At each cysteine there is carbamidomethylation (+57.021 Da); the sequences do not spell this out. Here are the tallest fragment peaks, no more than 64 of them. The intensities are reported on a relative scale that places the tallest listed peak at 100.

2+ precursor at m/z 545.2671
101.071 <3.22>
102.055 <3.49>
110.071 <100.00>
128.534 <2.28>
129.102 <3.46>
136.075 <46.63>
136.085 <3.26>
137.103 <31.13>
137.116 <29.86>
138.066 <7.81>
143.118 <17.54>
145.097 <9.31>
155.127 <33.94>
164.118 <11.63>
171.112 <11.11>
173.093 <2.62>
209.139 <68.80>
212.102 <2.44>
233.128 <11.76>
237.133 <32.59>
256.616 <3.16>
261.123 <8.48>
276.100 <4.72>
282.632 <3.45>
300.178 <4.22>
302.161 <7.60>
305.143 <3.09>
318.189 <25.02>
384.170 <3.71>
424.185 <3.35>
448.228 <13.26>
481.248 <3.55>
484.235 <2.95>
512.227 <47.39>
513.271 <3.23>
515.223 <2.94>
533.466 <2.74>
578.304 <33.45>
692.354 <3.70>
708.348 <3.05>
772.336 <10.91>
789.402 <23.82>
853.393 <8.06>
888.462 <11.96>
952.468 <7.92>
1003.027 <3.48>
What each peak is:
155.127,y1
318.189,y2
481.248,y3
578.304,y4
853.393,y6
952.468,y7
237.133,b2
384.170,b3
512.227,b4
256.616,b4 2+
305.143,b5 2+
772.336,b6
137.116,y1-H2O
300.178,y2-H2O
789.402,y6-CH4SO
888.462,y7-CH4SO
448.228,b4-CH4SO
708.348,b6-CH4SO
209.139,a2
484.235,a4
233.128,internal PY-CO
261.123,internal PY
276.100,internal M[+15.9949]Q
424.185,internal PYY
101.071,Imm-Q
110.071,Imm-H
136.075,Imm-Y
Likeliest peptide: HVM[+15.9949]QPYYK[+8.0142]
Confidence: 99%
Competing matches: none found
Modified residues: oxidation on M3 and a heavy SILAC label on K8 | Precursor error: -0.7 ppm | Share of listed intensity explained: 80% | Backbone bonds with an ion: 7 of 7 | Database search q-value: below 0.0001 | Order taken from the database: none

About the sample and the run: Taxon: Homo sapiens. Proteolytic enzyme: trypsin. Peptides were fragmented with HCD and the spectra were recorded on Q Exactive.